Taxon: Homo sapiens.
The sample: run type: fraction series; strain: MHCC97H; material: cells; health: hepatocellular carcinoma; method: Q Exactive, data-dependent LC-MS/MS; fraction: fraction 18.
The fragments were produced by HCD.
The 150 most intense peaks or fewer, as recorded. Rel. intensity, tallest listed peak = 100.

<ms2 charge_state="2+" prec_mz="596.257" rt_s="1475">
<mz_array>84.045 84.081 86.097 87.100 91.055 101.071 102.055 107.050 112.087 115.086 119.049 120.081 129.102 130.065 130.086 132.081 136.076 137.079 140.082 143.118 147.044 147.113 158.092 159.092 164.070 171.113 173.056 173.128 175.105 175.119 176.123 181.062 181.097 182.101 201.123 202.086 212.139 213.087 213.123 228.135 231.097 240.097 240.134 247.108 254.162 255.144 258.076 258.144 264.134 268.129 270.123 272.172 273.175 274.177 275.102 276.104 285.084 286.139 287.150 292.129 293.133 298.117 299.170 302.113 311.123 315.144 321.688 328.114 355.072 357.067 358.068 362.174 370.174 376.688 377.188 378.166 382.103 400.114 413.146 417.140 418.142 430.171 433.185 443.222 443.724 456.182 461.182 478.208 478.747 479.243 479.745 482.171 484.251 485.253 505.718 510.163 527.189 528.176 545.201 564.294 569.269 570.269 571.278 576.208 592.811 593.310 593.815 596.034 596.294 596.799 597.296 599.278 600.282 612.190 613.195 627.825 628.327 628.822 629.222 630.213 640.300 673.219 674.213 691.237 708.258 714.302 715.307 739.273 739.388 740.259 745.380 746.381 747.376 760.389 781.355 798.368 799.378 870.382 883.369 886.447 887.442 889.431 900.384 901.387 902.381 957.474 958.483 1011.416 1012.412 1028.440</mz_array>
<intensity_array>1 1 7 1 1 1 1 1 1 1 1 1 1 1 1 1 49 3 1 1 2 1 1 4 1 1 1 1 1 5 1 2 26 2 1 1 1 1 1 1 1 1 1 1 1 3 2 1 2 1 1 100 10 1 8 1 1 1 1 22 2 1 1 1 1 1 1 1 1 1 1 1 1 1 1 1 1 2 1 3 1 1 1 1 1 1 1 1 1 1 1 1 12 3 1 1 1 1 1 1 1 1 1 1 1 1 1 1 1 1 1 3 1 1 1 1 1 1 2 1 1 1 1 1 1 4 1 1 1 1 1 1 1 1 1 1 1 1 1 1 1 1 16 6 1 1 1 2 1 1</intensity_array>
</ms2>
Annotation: imm. Q-NH3 = 84.05, imm. Q = 101.07, imm. R-NH3 = 112.09, imm. Y = 136.08, imm. Y 13C = 137.08, y(1)-NH3 = 158.09, imm. W = 159.09, y(1) = 175.12, y(1) 13C = 176.12, internal DP = 213.09, y(2)-H2O = 254.16, y(2)-NH3 = 255.14, a(2) = 264.13, y(2) = 272.17, y(2) 13C = 273.18, y(2) 13C2 = 274.18, b(2)-NH3 = 275.10, b(2)-NH3 13C = 276.10, internal QW-CO = 287.15, b(2) = 292.13, b(2) 13C = 293.13, internal WD = 302.11, internal QW = 315.14, internal DDP = 328.11, y(3)-NH3 = 370.17, internal WDD = 417.14, internal WDD 13C = 418.14, internal QWD = 430.17, b(3)-NH3 = 461.18, b(3) = 478.21, y(4) = 484.25, y(4) 13C = 485.25, y(8)-H2O++ = 505.72, internal QWDD = 545.20, b(4)-NH3 = 576.21, y(5) = 599.28, y(5) 13C = 600.28, b(5)-NH3 = 691.24, b(5) = 708.26, y(6) = 714.30, y(6) 13C = 715.31, y(7) = 900.38, y(7) 13C = 901.39, y(8)-NH3 = 1011.42, y(8)-NH3 13C = 1012.41, y(8) = 1028.44
First choice: YQWDDPDPR (99%)
Backbone bonds with an ion: 7 of 8 | Organism: Homo sapiens | Neutral mass: 1190.499 Da